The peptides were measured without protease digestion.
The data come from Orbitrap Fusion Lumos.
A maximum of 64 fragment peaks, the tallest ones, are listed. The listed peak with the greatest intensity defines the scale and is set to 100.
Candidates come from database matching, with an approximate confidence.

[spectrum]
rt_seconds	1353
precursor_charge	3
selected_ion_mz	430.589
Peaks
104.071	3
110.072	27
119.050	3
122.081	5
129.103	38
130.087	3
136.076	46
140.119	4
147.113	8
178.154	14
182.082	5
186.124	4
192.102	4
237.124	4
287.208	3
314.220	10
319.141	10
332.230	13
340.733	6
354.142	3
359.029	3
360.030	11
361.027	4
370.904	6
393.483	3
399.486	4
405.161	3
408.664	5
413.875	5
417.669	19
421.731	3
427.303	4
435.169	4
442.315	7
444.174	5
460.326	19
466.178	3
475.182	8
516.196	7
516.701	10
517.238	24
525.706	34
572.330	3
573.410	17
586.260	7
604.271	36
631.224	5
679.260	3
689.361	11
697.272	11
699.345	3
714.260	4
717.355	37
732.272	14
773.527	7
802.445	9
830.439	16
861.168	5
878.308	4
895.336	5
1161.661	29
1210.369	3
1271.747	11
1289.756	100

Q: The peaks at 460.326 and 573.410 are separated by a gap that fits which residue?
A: A gap of 113.084 fits leucine or isoleucine (L/I), residue mass 113.084.

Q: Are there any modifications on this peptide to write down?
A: No, there is none to report.

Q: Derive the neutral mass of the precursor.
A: The m/z less the proton mass (1.00728), all multiplied by 3, is 1288.745 Da.

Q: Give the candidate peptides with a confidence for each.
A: TRGSDSLIKGKK
Conf.: 99%

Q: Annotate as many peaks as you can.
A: {"y1": 147.113, "y3": 332.230, "y4": 460.326, "y5": 573.410, "y5(2+)": 287.208, "y7": 773.527, "b5": 517.238, "b6": 604.271, "b7": 717.355, "b8": 830.439, "b11(2+)": 572.330, "y1-18": 129.103, "y1-17": 130.087, "y3-18": 314.220, "y4-18": 442.315, "b6-18": 586.260, "b7-18": 699.345, "a7": 689.361, "a8": 802.445, "prec": 1289.756, "int IKGK": 427.303}

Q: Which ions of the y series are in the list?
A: y1, y3, y4, y5 and y7.

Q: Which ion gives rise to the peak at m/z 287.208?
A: The ion y5(2+) gives the peak at m/z 287.208; it corresponds to the last 5 residues (IKGKK), charge 2+.

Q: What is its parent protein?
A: Prohibitin-2 (PHB2, Q99623), residues 288 to 299.